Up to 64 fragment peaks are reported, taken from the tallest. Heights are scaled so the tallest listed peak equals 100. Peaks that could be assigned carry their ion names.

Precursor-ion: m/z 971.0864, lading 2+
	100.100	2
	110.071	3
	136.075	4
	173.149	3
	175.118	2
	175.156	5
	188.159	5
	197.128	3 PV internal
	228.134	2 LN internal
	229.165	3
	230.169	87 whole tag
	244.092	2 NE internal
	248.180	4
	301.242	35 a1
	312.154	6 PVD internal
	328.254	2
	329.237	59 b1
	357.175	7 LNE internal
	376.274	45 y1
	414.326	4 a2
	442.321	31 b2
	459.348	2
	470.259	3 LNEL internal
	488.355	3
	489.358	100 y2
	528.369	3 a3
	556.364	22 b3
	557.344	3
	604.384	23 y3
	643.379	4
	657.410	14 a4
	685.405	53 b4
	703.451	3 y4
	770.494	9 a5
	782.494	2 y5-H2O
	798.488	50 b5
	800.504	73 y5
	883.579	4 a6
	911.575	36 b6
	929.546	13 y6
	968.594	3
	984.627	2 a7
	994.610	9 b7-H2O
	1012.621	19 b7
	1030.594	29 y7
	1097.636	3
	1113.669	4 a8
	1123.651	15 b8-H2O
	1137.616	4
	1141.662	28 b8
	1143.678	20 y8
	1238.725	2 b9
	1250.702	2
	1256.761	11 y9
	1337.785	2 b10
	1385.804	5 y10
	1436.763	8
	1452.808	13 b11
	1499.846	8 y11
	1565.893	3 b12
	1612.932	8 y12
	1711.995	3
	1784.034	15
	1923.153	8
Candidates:
  (+229.16)-VLNELLTEPVDLK(+229.16) (confidence 99%)
Modified residues: a TMT 6/10/11-plex tag on the N-terminus and a TMT 6/10/11-plex tag on K13
Calculated mass: 1940.1600 Da
Intensity explained: 90%
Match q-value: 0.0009
Taxon: Nematostella vectensis
Precursor neutral mass: 1940.158 Da
Termini: one end was not made by the enzyme

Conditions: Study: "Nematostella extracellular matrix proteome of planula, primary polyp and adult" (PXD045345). Material from Nematostella vectensis was analysed. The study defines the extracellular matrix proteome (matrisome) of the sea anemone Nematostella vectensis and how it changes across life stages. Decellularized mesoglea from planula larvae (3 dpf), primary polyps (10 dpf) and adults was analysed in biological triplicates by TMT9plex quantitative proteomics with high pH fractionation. Recorded for this sample: material: decellularized mesoglea (extracellular matrix). Cleavage enzyme: trypsin. Instrument for these spectra: Q Exactive.